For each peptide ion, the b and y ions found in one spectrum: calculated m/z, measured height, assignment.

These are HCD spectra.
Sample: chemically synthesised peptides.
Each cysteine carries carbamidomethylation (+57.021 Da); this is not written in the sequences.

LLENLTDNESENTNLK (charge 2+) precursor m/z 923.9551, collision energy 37
147.11 21 y1
227.18 100 b2
260.20 20 y2
356.22 24 b3
374.24 40 y3
470.26 31 b4
475.29 42 y4
583.34 11 b5
589.33 53 y5
718.37 19 y6
805.41 54 y7
934.45 18 y8
1048.49 29 y9
1163.52 29 y10
1264.57 54 y11
1377.65 12 y12
1491.69 5 y13

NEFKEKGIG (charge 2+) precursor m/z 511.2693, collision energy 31
189.12 18 y2
244.09 92 b2
374.24 30 y4
389.73 38 y7 2+
391.16 24 b3
454.25 16 y8 2+
503.28 40 y5
631.38 67 y6
648.30 16 b5
778.45 100 y7
833.42 26 b7
907.49 10 y8

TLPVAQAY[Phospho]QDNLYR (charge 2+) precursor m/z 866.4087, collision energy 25
175.12 2 y1
215.14 3 b2
312.19 2 b3
482.30 2 b5
565.31 3 y4
625.76 2 y9 2+
661.28 5 y10 2+
680.34 2 y5
759.34 100 y12 2+
1051.42 6 y7
1122.46 10 y8
1250.52 2 y9
1321.56 12 y10
1420.63 2 y11
1517.68 4 y12

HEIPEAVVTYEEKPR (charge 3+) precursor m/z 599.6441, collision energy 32
175.12 7 y1
265.16 2 y4 2+
267.11 45 b2
272.17 26 y2
303.65 6 b5 2+
329.68 3 y5 2+
339.17 17 b6 2+
380.19 57 b3
388.70 17 b7 2+
400.27 24 y3
411.21 24 y6 2+
438.23 6 b8 2+
461.74 31 y7 2+
488.76 13 b9 2+
511.27 17 y8 2+
529.31 40 y4
560.80 3 y9 2+
596.32 4 y10 2+
606.29 28 b5
658.35 58 y5
660.84 2 y11 2+
677.33 99 b6
709.37 25 y12 2+
763.38 1 b13 2+
765.91 9 y13 2+
776.39 81 b7
821.42 61 y6
830.43 2 y14 2+
875.46 14 b8
922.46 100 y7
976.51 4 b9
1021.53 42 y8
1120.60 5 y9
1191.64 4 y10
1320.68 1 y11
1417.73 1 y12

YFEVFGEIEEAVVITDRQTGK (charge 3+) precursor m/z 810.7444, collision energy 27
147.11 2 y1
204.13 2 y2
305.18 2 y3
311.14 36 b2
440.18 33 b3
539.25 9 b4
589.34 6 y5
594.34 1 y11 2+
658.86 3 y12 2+
686.32 2 b5
704.37 3 y6
723.38 8 y13 2+
779.93 14 y14 2+
805.42 12 y7
844.45 9 y15 2+
872.96 66 y16 2+
918.50 11 y8
946.49 100 y17 2+
996.03 39 y18 2+
1017.57 16 y9
1060.55 57 y19 2+
1116.64 7 y10
1134.08 8 y20 2+
1187.67 6 y11
1316.72 4 y12
1445.76 6 y13
1558.84 2 y14

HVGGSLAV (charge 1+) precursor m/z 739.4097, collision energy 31
237.13 100 b2
294.16 8 b3
351.18 11 b4
438.21 23 b5
503.28 4 y6
551.29 29 b6
602.35 6 y7
622.33 40 b7

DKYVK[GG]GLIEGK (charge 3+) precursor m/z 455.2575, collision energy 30
147.11 9 y1
204.13 63 y2
223.63 3 y4 2+
244.13 25 b2
333.18 41 y3
374.70 5 b5 2+
407.19 29 b3
429.76 25 y7 2+
446.26 73 y4
479.29 8 y8 2+
506.26 44 b4
559.34 18 y5
560.82 6 y9 2+
616.37 100 y6
748.40 6 b5
805.42 6 b6
858.50 9 y7
918.50 7 b7